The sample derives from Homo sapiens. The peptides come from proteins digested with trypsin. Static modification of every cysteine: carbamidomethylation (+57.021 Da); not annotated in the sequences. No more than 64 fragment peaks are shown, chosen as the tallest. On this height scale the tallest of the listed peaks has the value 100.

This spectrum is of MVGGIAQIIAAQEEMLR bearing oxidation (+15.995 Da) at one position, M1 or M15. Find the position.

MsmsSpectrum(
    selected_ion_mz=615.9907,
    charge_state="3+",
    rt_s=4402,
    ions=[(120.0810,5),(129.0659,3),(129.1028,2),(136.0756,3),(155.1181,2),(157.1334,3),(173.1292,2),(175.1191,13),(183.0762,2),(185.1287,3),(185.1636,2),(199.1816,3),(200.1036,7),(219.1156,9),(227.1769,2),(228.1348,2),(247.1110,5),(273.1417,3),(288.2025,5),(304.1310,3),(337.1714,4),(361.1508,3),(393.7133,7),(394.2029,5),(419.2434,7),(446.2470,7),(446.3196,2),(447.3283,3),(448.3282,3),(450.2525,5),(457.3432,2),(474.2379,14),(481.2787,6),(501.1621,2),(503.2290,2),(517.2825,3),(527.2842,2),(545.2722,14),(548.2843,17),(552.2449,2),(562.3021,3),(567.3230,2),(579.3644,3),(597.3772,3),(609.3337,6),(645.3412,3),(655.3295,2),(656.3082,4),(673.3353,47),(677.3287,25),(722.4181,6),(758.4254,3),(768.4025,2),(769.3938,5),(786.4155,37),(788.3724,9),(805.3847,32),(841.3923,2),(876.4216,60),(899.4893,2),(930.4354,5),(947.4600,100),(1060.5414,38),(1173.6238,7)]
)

site: M1 | peptide: M[Oxidation]VGGIAQIIAAQEEMLR. b7+ at 673.3353, y7+ at 876.4216 and y8+ at 947.4600 will fit M1 but will not fit M15.

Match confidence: secure
Labelled peaks: 157.1334: int IA-CO | 175.1191: y1+ | 185.1287: int IA | 199.1816: int II-CO | 200.1036: int AQ | 219.1156: a2+ | 227.1769: int II | 228.1348: int GGI | 247.1110: b2+ | 288.2025: y2+ | 304.1310: b3+ | 361.1508: b4+ | 419.2434: y3+ | 474.2379: b5+ | 481.2787: b6-CH4SO+ | 517.2825: a6+ | 545.2722: b6+ | 548.2843: y4+ | 609.3337: b7-CH4SO+ | 645.3412: a7+ | 655.3295: b7-H2O+ | 656.3082: b7-NH3+ | 673.3353: b7+ | 677.3287: y5+ | 722.4181: b8-CH4SO+ | 758.4254: a8+ | 768.4025: b8-H2O+ | 769.3938: b8-NH3+ | 786.4155: b8+ | 805.3847: y6+ | 876.4216: y7+ | 899.4893: b9+ | 930.4354: y8-NH3+ | 947.4600: y8+ | 1060.5414: y9+ | 1173.6238: y10+